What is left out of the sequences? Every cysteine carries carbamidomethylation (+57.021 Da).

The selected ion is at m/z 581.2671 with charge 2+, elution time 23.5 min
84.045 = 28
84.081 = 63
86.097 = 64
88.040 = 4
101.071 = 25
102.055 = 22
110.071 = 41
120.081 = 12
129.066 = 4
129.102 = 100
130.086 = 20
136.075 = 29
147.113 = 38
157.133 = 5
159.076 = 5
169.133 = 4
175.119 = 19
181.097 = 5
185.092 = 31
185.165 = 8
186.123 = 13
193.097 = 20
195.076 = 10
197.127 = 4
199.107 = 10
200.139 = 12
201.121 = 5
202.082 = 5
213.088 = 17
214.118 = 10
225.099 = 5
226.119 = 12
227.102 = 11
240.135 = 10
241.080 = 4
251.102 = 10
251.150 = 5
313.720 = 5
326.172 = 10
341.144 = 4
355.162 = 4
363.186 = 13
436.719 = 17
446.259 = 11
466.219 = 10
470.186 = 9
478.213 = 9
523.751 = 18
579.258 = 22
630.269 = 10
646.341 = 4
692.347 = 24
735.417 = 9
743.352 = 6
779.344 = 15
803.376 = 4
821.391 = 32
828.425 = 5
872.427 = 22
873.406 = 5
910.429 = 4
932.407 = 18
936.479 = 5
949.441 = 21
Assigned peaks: 84.045 is Imm-E-H2O, 84.081 is Imm-K-NH3, 86.097 is Imm-L/I, 88.040 is a1, 101.071 is Imm-Q, 102.055 is Imm-E, 129.102 is y1-H2O, 130.086 is y1-NH3, 147.113 is y1, 185.092 is a2, 195.076 is b2-H2O, 213.088 is b2, 341.144 is b3, 355.162 is internal PQE, 363.186 is y3, 466.219 is y8-H2O 2+, 470.186 is b4, 478.213 is y4, 523.751 is y9 2+, 579.258 is y5, 692.347 is y6, 803.376 is y7-H2O, 821.391 is y7, 932.407 is y8-NH3, 949.441 is y8
Rank 1: DPQELTDSEK
Conf.: 99%
Precursor error: -0.1 ppm; Explained intensity: 61%; Backbone bonds with an ion: 8 of 9; Observed mass: 1160.520 Da; Order not shown by the fragments: S8-E9

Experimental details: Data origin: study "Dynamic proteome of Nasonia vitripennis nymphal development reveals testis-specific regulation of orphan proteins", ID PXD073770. The sample comes from Nasonia vitripennis. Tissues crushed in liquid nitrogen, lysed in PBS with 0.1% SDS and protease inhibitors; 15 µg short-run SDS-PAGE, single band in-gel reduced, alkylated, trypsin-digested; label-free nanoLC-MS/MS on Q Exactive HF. The enzyme used for digestion was trypsin. MS used: Q Exactive HF.